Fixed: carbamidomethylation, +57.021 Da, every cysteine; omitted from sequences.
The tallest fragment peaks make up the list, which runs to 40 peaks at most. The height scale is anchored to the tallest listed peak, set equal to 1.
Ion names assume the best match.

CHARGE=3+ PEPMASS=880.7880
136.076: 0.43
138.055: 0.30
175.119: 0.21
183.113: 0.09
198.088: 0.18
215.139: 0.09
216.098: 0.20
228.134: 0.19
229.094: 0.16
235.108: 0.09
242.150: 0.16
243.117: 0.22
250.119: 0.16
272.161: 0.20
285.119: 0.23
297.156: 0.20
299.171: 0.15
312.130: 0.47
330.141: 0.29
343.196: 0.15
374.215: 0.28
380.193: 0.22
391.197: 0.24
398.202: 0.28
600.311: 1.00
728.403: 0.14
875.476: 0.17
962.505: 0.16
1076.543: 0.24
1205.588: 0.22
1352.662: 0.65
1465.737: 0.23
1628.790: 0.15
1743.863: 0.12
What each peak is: 175.119 -> y(1), 374.215 -> y(4), 600.311 -> y(6), 728.403 -> y(7), 875.476 -> y(8), 962.505 -> y(9), 1076.543 -> y(10), 1205.588 -> y(11), 1352.662 -> y(12), 1465.737 -> y(13), 1628.790 -> y(14), 229.094 -> b(3), 330.141 -> b(4), 312.130 -> b(4)-H2O, 198.088 -> int(NT-H2O), 215.139 -> int(TL), 216.098 -> int(NT), 228.134 -> int(LN), 235.108 -> int(SF), 242.150 -> int(GLA), 272.161 -> int(LTG), 299.171 -> int(ALN), 343.196 -> int(TGLA), 391.197 -> int(LNY), 136.076 -> Y immonium
Suggested sequence: GGNTLTGLALNYIFENSFKPEAGAR
Assignment confidence: 99%
Not ruled out: none
Elemental formula: C118H182N32O37 | Theoretical neutral mass: 2639.3344 Da | Error: +3.0 ppm | Intensity explained: 78% | Bonds covered: 13 of 24 | Source protein: Collagen alpha-1(XIV) chain (COL14A1, A0A9L0RD15) | Position in protein: 232-256 | Protein's organism: Equus caballus | Neutral mass: 2639.342 Da

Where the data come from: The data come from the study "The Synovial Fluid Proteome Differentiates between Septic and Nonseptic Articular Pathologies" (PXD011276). This sample is of Equus caballus origin. Conditions of this sample: material: synovial fluid; health: osteochondrosis; extract: ProteoMiner low-abundance protein enrichment, on-bead tryptic digest. Digest: trypsin. The peptides were measured on Q Exactive.